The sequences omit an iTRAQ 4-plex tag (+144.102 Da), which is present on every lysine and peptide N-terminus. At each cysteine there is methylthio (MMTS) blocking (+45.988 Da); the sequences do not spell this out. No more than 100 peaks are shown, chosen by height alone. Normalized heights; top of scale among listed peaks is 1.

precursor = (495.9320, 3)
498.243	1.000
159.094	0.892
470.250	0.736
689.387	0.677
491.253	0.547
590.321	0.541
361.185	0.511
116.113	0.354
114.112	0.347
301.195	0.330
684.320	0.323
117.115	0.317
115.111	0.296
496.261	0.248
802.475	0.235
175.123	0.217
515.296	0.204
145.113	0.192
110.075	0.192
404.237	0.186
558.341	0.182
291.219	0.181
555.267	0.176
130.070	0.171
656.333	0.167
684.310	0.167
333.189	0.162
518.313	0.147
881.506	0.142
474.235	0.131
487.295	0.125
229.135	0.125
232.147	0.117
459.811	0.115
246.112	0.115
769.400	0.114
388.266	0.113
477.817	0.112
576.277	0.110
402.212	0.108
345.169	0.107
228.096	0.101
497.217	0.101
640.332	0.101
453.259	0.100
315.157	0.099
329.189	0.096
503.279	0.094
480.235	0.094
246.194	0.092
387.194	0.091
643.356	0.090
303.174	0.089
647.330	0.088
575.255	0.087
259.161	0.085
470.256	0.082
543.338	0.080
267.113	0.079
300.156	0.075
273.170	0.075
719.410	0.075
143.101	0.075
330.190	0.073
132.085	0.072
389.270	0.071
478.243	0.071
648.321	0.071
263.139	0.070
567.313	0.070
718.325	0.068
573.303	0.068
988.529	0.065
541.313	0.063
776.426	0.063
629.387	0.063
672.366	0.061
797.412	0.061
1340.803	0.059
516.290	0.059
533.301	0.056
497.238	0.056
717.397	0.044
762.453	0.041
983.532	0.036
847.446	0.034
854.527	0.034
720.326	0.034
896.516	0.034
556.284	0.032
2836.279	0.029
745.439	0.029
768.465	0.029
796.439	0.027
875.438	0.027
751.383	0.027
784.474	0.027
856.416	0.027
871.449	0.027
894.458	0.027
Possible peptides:
1. SEHWIVVSGTAR (99%)
Modified residues: only the fixed ones
Bond coverage: 7 of 11
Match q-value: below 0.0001
From protein: mannose-1-phosphate guanylyltransferase (DN052_11070, A0A2W1K2H7)
Protein positions: 405-416
Precursor neutral mass: 1484.774 Da
Residues whose order the peaks leave open: S1-E2, S8-A11
Identified fragments: reporter ion 114.112; reporter ion 115.111; reporter ion 116.113; reporter ion 117.115; imm(W) 159.094; y3-18 329.189; y9^3 330.190; a2 333.189; b2 361.185; y4-17 387.194; a3 470.250; y5-17 474.235; b3-18 480.235; y5 491.253; b3 498.243; y6-17 573.303; y6 590.321; b11-18^2 647.330; b11^2 656.333; y7-17 672.366; b4 684.320; y7 689.387; y8-18 784.474; b5 797.412; y8 802.475

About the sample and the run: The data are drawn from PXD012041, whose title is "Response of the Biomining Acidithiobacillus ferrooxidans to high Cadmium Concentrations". Species: Acidithiobacillus ferrooxidans ATCC 53993. Cells washed, sonicated; proteins precipitated, reduced (TCEP), alkylated (MMTS), trypsin-digested, iTRAQ 4-plex labelled (114 control, 115 adapted 100 mM CdSO4, 116 75 mM CdSO4 shock), pooled; nanoLC C18 250 min gradient, TripleTOF 5600 IDA. The proteins had been digested by trypsin. Data were collected on TripleTOF 5600.